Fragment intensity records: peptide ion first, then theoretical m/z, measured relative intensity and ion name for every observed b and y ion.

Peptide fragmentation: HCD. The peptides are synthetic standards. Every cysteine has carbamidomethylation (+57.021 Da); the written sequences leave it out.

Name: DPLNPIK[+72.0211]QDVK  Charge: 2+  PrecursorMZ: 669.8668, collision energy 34
147.1128 12 y1
213.0870 31 b2
246.1812 15 y2
326.1711 28 b3
361.2082 6 y3
440.2140 18 b4
450.2635 10 y7++
489.2667 12 y4
507.2849 2 y8++
537.2667 2 b5
612.3533 2 y10++
650.3508 2 b6
689.3828 24 y5
802.4669 8 y6
850.4669 1 b7
899.5197 100 y7
1013.5626 34 y8
1126.6466 7 y9

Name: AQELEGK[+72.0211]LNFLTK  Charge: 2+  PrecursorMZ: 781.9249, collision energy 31
147.1128 28 y1
200.1030 100 b2
248.1605 42 y2
329.1456 74 b3
361.2445 23 y3
442.2296 14 b4
496.7924 1 y8++
508.3130 15 y4
528.2720 1 b9++
617.8557 1 y10++
622.3559 27 y5
735.4399 36 y6
746.4063 3 y12++
828.4098 3 b7
935.5560 11 y7
941.4938 1 b8
992.5775 48 y8
1121.6201 41 y9
1234.7042 19 y10
1315.6892 1 b11
1363.7467 31 y11
1416.7369 1 b12

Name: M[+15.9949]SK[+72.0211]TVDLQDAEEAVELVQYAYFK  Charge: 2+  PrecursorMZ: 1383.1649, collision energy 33
147.1128 13 y1
235.0747 8 b2
294.1812 32 y2
435.1908 100 b3
457.2445 39 y3
528.2817 42 y4
536.2385 33 b4
635.3069 10 b5
653.7952 3 b11++
691.3450 40 y5
718.3165 2 b12++
750.3339 15 b6
753.8351 4 b13++
803.3693 9 b14++
819.4036 60 y6
863.4179 7 b7
918.4720 33 y7
991.4765 5 b8
1031.5560 26 y8
1106.5034 4 b9
1160.5986 37 y9
1177.5405 4 b10
1259.6670 19 y10
1330.7042 22 y11
1459.7467 16 y12
1588.7893 11 y13
1659.8264 15 y14
1774.8534 15 y15
1902.9120 7 y16

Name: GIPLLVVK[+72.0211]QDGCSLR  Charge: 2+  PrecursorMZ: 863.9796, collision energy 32
171.1128 22 b2
175.1190 57 y1
268.1656 89 b3
288.2030 8 y2
375.2350 36 y3
381.2496 100 b4
494.3337 67 b5
592.2872 13 y5
593.4021 45 b6
676.8658 1 b12++
692.4705 4 b7
707.3141 1 y6
835.3727 3 y7
892.5866 5 b8
1020.6452 1 b9
1035.4888 1 y8
1439.7562 1 b13

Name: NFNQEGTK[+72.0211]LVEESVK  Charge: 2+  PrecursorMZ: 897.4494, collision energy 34
147.1128 55 y1
246.1812 24 y2
262.1186 74 b2
333.2133 30 y3
376.1616 28 b3
462.2558 40 y4
504.2201 11 b4
591.2985 61 y5
633.2627 11 b5
690.3668 64 y6
803.4509 64 y7
1003.5670 27 y8
1104.5320 30 b9
1104.6146 13 y9
1161.6361 100 y10
1290.6787 65 y11
1418.7373 16 y12
1532.7803 21 y13

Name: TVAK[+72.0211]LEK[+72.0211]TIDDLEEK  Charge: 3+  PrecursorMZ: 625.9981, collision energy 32
147.1128 53 y1
201.1234 100 b2
272.1605 46 b3
276.1554 17 y2
317.1581 10 y5++
405.1980 5 y3
472.2766 17 b4
518.2820 3 y4
585.3607 7 b5
633.3090 10 y5
714.4033 18 b6
748.3359 63 y6
861.4200 24 y7
962.4677 16 y8
1162.5837 1 y9
1291.6263 4 y10

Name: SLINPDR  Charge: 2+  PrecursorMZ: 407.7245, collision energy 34
175.1190 82 y1
201.1234 39 b2
290.1459 4 y2
314.2074 1 b3
387.1987 67 y3
501.2416 78 y4
614.3256 100 y5
727.4097 1 y6

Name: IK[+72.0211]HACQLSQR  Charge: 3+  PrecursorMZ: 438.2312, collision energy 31
152.0924 1 y2++
175.1190 100 y1
195.6084 1 y3++
252.1505 1 y4++
261.6554 1 b4++
303.1775 4 y2
314.2074 1 b2
390.2096 24 y3
405.7000 1 b6++
451.2664 6 b3
503.2936 10 y4
522.3035 3 b4
631.3522 5 y5
810.3927 1 b6
999.4789 1 y8

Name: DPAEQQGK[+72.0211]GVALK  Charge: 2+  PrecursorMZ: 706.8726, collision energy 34
147.1128 76 y1
213.0870 92 b2
260.1969 33 y2
284.1241 100 b3
331.2340 46 y3
413.1667 61 b4
430.3024 8 y4
487.3239 42 y5
541.2253 24 b5
633.8199 11 b12++
669.2839 7 b6
687.4399 9 y6
744.4614 48 y7
872.5200 22 y8
983.4429 5 b9
1000.5786 22 y9
1129.6212 16 y10
1200.6583 7 y11

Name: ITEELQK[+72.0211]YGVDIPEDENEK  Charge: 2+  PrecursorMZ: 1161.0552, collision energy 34
147.1128 8 y1
215.1390 10 b2
276.1554 3 y2
390.1983 9 y3
473.2242 19 b4
519.2409 13 y4
586.3083 7 b5
634.2679 16 y5
714.3668 5 b6
860.3632 100 y7
914.4829 5 b7
973.4473 20 y8
1088.4742 13 y9
1244.5641 19 y11
1407.6274 12 y12
1607.7435 4 y13

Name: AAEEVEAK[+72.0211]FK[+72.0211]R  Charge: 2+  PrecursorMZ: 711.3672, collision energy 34
143.0815 32 b2
175.1190 43 y1
272.1241 23 b3
375.2350 13 y2
401.1667 21 b4
500.2351 3 b5
522.3035 33 y3
629.2777 2 b6
700.3148 3 b7
722.4196 31 y4
793.4567 57 y5
922.4993 100 y6
1021.5677 54 y7
1150.6102 30 y8
1279.6528 10 y9

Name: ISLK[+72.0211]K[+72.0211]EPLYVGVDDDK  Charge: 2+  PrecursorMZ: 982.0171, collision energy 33
147.1128 13 y1
201.1234 11 b2
262.1397 10 y2
314.2074 12 b3
377.1667 6 y3
492.1936 15 y4
514.3235 20 b4
591.2620 6 y5
648.2835 55 y6
714.4396 3 b5
747.3519 27 y7
825.4171 3 y13++
843.4822 4 b6
910.4153 29 y8
1023.4993 5 y9
1120.5521 100 y10
1249.5947 34 y11
1449.7108 28 y12
1649.8269 5 y13